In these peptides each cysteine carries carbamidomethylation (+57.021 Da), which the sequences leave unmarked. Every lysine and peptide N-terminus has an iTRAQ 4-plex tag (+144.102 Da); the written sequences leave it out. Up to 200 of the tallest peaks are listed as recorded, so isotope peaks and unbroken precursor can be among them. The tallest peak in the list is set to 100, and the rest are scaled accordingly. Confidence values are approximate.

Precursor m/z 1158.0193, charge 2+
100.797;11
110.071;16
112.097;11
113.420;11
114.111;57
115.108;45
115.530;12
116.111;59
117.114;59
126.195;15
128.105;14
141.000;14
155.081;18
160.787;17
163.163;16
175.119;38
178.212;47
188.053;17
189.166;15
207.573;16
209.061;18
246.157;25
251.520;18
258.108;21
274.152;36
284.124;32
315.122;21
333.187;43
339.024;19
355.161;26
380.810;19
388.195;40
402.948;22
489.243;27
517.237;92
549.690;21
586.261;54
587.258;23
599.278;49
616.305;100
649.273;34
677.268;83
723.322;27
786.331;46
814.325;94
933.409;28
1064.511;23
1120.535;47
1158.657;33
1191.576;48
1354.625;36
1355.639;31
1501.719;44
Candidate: ENECHFYAGGQVYPGEASR
Probability correct: 0.99
Other candidates: none
Molecular formula: C97[13C]3H143N28[15N]O33S
Theoretical neutral mass: 2314.0195 Da
Precursor mass error: +2.0 ppm
Share of listed intensity explained: 66%
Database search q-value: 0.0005
Protein match: Peroxiredoxin-4 (Prdx4, O08807)
Position in protein: 51-69
Species: Mus musculus
Precursor neutral mass: 2314.024 Da
Assigned peaks: y1 (175.12), y3 (333.19), y6 (616.31), y11 (1120.54), y12 (1191.58), y14 (1501.72), b1 (274.15), b2 (388.20), b3 (517.24), b4 (677.27), b5 (814.33), y6-NH3 (599.28), a1 (246.16), a3 (489.24), a4 (649.27), a5 (786.33), int(PG) (155.08), int(GEA) (258.11), int(PGE) (284.12), int(PGEA) (355.16), immonium H (110.07), reporter ion (114.11), reporter ion (115.11), reporter ion (116.11), reporter ion (117.11)

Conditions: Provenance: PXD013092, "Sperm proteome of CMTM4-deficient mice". Taxon: Mus musculus. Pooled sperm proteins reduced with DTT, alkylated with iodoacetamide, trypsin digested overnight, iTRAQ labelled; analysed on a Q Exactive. The sample: material: sperm; itraq mix: Cmtm4 knockout and wild type. Digestion protease: trypsin. Measurements were performed with Q Exactive as the instrument.